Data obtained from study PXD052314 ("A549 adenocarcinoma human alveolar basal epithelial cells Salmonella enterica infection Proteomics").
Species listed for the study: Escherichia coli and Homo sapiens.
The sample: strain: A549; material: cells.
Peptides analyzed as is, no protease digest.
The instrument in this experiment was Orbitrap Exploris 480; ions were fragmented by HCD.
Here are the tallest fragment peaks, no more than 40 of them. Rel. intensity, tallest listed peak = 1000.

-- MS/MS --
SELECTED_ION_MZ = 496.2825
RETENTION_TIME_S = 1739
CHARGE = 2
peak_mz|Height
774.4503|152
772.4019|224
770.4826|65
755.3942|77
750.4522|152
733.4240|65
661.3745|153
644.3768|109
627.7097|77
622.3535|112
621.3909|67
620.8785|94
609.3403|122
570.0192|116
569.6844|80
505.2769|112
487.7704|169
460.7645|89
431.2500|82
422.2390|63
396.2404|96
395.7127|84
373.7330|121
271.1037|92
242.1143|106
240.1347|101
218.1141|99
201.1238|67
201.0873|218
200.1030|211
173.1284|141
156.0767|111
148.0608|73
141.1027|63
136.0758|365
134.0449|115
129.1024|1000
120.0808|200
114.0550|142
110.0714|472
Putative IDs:
  [Acetyl]-AQKKYLQA, probability 99%
Monoisotopic mass: 990.5498 Da; Mass error: +0.6 ppm; Bond coverage: 5 of 7; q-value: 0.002; From protein: NEDD8 ultimate buster 1 (NUB1, Q9Y5A7); Position in protein: 2-9; Observed mass: 990.550 Da; Residues the ladder does not order: K4-Y5, Q7-A8
Interpreted peaks: b1 (114.06), imm Y (136.08), y2-H2O (200.10), y2-NH3 (201.09), y2 (218.11), b2 (242.11), y7-NH3^2+ (431.25), prec-NH3^2+ (487.77), y5 (622.35), b5 (661.37), y6-NH3 (733.42), y6 (750.45), b6 (774.45)